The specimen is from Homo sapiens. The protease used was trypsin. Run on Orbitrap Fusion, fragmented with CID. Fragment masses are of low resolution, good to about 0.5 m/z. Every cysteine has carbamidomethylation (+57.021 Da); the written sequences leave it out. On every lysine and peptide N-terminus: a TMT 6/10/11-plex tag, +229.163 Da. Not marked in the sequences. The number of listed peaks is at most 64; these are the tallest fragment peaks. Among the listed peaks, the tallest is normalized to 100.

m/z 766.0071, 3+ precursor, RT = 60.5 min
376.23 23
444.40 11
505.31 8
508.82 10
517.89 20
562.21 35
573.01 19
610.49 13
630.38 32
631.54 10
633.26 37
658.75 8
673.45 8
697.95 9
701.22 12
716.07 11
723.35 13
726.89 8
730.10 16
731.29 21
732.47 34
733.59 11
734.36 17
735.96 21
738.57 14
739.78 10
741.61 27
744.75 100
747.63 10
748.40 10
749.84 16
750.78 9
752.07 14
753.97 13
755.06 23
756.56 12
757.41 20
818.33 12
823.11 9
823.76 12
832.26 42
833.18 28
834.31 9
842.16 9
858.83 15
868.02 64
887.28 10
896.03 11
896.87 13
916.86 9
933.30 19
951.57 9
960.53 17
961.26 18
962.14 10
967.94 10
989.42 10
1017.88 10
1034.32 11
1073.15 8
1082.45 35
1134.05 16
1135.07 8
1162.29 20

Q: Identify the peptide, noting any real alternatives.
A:
1. TLWTSDTQGDEAEAGEGGEN (99%)

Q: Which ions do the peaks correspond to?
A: 562.21 [y6] | 630.38 [b3] | 631.54 [b3 isotope] | 633.26 [y7] | 658.75 [b10-H2O^2] | 673.45 [y14-H2O^2] | 731.29 [b4] | 732.47 [b11^2] | 818.33 [b5] | 832.26 [b13^2] | 868.02 [b14^2] | 933.30 [b6] | 989.42 [b17^2] | 1017.88 [b18^2] | 1034.32 [b7] | 1073.15 [b19-H2O^2] | 1082.45 [b19^2] | 1162.29 [b8]